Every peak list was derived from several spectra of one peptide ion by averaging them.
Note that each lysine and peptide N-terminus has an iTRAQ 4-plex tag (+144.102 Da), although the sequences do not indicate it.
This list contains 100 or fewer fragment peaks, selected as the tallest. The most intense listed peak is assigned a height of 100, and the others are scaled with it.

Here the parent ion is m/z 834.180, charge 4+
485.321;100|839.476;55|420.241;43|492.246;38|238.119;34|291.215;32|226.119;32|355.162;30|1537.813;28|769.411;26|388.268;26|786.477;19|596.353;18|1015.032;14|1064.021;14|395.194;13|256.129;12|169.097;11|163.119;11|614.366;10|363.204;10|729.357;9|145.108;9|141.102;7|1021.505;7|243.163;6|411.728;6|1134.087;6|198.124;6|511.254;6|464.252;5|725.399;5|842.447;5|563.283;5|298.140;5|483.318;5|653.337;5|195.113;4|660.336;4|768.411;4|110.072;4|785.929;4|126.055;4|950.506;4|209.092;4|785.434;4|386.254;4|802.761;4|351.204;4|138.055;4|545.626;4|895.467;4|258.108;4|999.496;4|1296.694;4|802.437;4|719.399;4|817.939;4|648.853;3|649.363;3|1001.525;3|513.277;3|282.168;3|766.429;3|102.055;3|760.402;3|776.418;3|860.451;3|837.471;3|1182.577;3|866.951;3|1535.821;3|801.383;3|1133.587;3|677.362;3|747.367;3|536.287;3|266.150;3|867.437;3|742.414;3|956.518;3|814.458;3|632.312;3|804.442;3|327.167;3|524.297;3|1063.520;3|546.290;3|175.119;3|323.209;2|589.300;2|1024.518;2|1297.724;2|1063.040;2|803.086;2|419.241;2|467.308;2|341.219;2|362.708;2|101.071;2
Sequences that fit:
1) HLEELEEKSAT[Phospho]PPPAEPASLPQEPPK (65%)
2) HLEELEEKS[Phospho]ATPPPAEPASLPQEPPK (35%)
The peaks do not settle the modification site.
Organism: Mus musculus
Marked peaks (top candidate): y1 (291.22), y2 (388.27), y3 (485.32), y3++ (243.16), y4 (614.37), y5 (742.41), y6 (839.48), y6++ (420.24), b1 (282.17), b3 (524.30), b4 (653.34), b4++ (327.17), b5 (766.43), b6 (895.47), b7 (1024.52), b8 (1296.69), b8++ (648.85), b15++ (999.50), b16++ (1064.02), y3-H2O (467.31), y4-H2O (596.35), y5-NH3 (725.40), y5-H2O++ (362.71), y5-NH3++ (363.20), y6-NH3++ (411.73), b11-H3PO4 (1537.81), b11-H3PO4++ (769.41), b12-H3PO4++ (817.94), b15-H3PO4++ (950.51), b16-H3PO4++ (1015.03), b19-H2O++ (1182.58), internal PA-CO (141.10), internal PA (169.10), internal PP (195.11), internal PQ-CO (198.12), internal PQ (226.12), internal PAS-H2O (238.12), internal PAS (256.13), internal QE (258.11), internal PPA (266.15), internal PAE (298.14), internal PQE (355.16), internal PPAE (395.19), internal PPPAE (492.25), internal PPAEPA (563.28), internal PPPAEP (589.30), immonium Q (101.07), immonium E (102.06), immonium H (110.07), intact tag (145.11), b8++ 13C (649.36)

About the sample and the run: The sample material stems from Mus musculus. Tandem mass spectra were obtained by HCD.